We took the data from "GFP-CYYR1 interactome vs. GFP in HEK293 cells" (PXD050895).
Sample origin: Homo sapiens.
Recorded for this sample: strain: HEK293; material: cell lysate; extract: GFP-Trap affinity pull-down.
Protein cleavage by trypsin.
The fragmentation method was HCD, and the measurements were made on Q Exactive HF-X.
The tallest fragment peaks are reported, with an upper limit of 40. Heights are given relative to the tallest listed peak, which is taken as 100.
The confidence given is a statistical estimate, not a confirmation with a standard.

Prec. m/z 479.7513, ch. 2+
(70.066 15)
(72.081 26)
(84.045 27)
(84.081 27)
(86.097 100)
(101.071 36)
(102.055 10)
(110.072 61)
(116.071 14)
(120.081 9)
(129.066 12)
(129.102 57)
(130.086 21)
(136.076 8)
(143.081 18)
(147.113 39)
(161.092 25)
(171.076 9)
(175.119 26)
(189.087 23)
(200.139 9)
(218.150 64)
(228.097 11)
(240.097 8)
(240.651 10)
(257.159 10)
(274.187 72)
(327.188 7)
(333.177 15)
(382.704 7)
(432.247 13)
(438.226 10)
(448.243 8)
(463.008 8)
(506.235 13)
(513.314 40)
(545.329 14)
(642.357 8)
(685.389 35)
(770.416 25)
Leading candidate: STGAEPGLAR
Certainty: 0.90
PTMs: none
Chemical formula: C39H67N13O15
Theoretical neutral mass: 957.4880 Da
Precursor error: +0.1 ppm
Matched intensity: 35%
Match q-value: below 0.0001
Precursor neutral mass: 957.488 Da
What each peak is:
| m/z | ion |
|---|---|
| 70.066 | imm. P |
| 84.045 | imm. E-H2O |
| 86.097 | imm. L/I |
| 102.055 | imm. E |
| 161.092 | a2 |
| 171.076 | b2-H2O |
| 175.119 | y1 |
| 189.087 | b2 |
| 228.097 | b3-H2O |
| 257.159 | y5^2 |
| 513.314 | y5 |
| 642.357 | y6 |
| 770.416 | y8 |